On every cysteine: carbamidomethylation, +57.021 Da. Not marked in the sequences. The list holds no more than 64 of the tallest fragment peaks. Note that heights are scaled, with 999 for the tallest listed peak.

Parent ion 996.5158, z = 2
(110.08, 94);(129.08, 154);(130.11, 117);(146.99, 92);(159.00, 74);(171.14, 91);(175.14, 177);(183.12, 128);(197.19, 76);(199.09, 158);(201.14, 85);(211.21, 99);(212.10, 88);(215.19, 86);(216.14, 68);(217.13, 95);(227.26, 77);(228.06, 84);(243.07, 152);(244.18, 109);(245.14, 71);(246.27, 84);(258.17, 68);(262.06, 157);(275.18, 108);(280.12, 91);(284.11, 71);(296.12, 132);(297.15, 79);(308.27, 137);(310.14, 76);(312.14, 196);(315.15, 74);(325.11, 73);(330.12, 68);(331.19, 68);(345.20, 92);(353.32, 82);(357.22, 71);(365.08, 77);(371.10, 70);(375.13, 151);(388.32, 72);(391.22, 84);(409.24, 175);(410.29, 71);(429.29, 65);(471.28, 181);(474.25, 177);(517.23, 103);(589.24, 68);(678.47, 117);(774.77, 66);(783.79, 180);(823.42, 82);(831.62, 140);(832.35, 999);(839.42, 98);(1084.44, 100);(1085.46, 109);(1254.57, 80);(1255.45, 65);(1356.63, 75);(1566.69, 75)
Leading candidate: ESLPPLTAVNMHLDEVAR
Est. probability: 99%
Modified residues: none | Calculated monoisotopic mass: 1991.0146 Da | Precursor error: +1.2 ppm | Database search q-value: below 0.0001 | Residues the ladder does not order: E1-S2, P5-L6, A8-V9, N10-M11, H12-L13
Fragment annotation: immonium H = 110.08, y1 = 175.14, b2-H2O = 199.09, b2 = 217.13, y2-H2O = 228.06, y2 = 246.27, b3-H2O = 312.14, b3 = 330.12, y3 = 345.20, b4-H2O = 409.24, y4 = 474.25, y5 = 589.24, y12(2+) = 678.47, y14(2+) = 783.79, y15(2+) = 832.35, y7 = 839.42, y9 = 1084.44, y11 = 1254.57, y11 M+1 = 1255.45

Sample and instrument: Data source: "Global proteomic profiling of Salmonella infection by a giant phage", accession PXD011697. The sample was obtained from Salmonella phage SPN3US. The sample: material: cells; medium: M9CA medium with glucose. Proteins were subjected to digestion with trypsin. Measured on Orbitrap Fusion Lumos. The fragment scans are low resolution (about ±0.5 m/z).